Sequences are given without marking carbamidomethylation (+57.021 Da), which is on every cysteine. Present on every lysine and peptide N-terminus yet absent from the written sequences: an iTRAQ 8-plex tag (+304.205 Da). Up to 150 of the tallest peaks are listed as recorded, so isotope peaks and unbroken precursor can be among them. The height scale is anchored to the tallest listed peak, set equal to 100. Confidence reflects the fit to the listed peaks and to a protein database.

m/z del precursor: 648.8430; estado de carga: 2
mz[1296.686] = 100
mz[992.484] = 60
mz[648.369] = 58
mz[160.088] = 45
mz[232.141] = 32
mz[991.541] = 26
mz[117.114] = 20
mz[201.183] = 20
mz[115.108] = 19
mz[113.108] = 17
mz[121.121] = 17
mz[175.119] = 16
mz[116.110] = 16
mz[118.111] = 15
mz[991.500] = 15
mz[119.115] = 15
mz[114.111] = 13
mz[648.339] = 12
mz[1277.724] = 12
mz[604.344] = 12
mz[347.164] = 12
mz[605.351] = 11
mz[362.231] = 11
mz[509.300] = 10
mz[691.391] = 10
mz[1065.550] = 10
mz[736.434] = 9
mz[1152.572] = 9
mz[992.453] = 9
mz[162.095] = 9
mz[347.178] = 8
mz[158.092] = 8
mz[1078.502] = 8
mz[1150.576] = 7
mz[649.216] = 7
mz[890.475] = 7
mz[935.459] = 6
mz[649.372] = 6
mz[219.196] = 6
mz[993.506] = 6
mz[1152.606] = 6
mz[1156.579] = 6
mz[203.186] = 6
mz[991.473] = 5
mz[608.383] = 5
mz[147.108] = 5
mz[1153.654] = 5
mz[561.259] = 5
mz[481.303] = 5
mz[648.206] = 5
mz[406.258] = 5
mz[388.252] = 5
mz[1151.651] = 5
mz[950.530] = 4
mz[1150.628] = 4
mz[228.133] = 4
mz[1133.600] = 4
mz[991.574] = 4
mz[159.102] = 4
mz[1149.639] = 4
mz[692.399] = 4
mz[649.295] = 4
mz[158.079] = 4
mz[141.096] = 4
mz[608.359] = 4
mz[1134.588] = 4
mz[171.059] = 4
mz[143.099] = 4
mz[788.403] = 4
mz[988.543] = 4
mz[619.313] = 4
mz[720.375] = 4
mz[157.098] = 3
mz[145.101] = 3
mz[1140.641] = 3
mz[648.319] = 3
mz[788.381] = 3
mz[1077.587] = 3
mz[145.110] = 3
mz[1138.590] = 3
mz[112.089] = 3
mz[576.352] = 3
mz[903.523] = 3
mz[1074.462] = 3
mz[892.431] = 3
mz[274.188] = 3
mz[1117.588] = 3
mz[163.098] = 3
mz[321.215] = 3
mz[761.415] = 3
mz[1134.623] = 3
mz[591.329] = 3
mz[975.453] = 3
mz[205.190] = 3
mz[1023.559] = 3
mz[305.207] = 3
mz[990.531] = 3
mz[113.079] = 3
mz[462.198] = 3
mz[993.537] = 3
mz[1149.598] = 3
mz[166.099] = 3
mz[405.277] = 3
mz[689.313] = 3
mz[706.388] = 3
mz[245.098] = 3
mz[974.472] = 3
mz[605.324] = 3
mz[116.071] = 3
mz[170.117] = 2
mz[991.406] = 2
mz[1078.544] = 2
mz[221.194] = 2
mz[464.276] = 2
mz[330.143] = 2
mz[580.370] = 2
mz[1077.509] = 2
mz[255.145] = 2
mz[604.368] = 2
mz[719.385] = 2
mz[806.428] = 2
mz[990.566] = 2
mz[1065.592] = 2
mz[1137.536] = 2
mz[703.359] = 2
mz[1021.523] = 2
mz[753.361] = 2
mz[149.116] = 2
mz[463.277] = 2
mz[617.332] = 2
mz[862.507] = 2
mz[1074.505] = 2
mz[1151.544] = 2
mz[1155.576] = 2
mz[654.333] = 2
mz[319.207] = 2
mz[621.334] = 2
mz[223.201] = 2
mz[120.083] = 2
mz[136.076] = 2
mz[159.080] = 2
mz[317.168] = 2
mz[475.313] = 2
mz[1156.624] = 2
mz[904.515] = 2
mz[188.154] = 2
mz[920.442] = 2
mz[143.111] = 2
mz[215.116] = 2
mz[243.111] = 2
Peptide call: GFVQVDDGR (confidence 99%)
Modifications: only the fixed ones; Elemental formula: C49[13C]7H89N16[15N]O18; Monoisotopic mass: 1295.6777 Da; Precursor mass error: -4.8 ppm; Explained intensity: 36%; Bond coverage: 8 of 8; Organism: Mus musculus; Measured neutral mass: 1295.671 Da; Residues the ladder does not order: none
What each peak is: 1296.686 p, 232.141 y2, 117.114 reporter ion, 115.108 reporter ion, 113.108 reporter ion, 121.121 reporter ion, 175.119 y1, 116.110 reporter ion, 118.111 reporter ion, 119.115 reporter ion, 114.111 reporter ion, 347.164 y3, 362.231 b1, 509.300 b2, 1065.550 b7, 736.434 b4, 158.092 y1-NH3, 935.459 y8, 561.259 y5, 481.303 a2, 950.530 b6, 608.359 b3, 788.381 y7, 462.198 y4, 689.313 y6, 330.143 y3-NH3, 580.370 a3, 215.116 y2-NH3

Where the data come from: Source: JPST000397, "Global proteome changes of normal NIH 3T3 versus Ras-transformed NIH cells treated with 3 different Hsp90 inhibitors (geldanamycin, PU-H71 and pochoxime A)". Sampled organism(s): Mus musculus. Sample conditions: material: cultured fibroblast cells; time: 24 h treatment; medium: DMEM with 10% fetal bovine serum; mixed in run: normal NIH-3T3 and Ras-transformed NIH-3T3 cells treated with vehicle (DMSO), geldanamycin, PU-H71 or pochoxime A. Proteins were subjected to digestion with trypsin. Data acquired on TripleTOF 5600.